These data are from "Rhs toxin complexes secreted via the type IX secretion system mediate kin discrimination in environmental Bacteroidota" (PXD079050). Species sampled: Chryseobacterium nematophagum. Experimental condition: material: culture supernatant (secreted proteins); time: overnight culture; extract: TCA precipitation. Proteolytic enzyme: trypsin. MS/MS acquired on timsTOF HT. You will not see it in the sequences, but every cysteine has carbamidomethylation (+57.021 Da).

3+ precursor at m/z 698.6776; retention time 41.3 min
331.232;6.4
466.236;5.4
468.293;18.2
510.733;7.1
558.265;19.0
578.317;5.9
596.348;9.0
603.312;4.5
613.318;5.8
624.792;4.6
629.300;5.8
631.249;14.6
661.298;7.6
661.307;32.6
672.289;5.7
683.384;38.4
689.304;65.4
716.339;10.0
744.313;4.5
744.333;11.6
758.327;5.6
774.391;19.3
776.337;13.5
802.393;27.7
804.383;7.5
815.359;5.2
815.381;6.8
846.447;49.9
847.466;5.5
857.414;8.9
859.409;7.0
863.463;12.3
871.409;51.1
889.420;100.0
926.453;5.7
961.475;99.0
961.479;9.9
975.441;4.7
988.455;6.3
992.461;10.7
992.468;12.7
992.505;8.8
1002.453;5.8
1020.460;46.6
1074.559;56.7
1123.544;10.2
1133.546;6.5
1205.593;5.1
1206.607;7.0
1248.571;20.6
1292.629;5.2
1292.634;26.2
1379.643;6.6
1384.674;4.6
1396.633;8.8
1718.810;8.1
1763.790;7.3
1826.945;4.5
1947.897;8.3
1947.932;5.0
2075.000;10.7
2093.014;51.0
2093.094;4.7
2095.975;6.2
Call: TGRENMLSMLDYSQHIAK
Reliability: 99%
Close rivals: none found
Modified residues: none | Elemental formula: C88H144N26O29S2 | Monoisotopic mass: 2093.0034 Da | Matched intensity: 67% | Backbone bonds with an ion: 12 of 17 | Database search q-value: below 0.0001 | Source protein: Phosphoserine aminotransferase (serC, A0A3M7LCU4) | Residues: 213-230 | Taxon: Chryseobacterium nematophagum | Order taken from the database: T1-N5, I16-A17
Peaks accounted for: b8 at 889.420 | y8 at 961.475 | b6 at 689.304 | y9 at 1074.559 | b8-H2O at 871.409 | y7 at 846.447 | b9 at 1020.460 | y6 at 683.384 | a6 at 661.307 | b7 at 802.393 | b11 at 1248.571 | a7 at 774.391 | b5 at 558.265 | y4 at 468.293 | a9 at 992.468 | y5 at 596.348 | b17 at 1947.897 | b15 at 1763.790 | b9++ at 510.733 | b10 at 1133.546 | y3 at 331.232 | b9-H2O at 1002.453 | y11 at 1292.629 | y10 at 1205.593 | b11++ at 624.792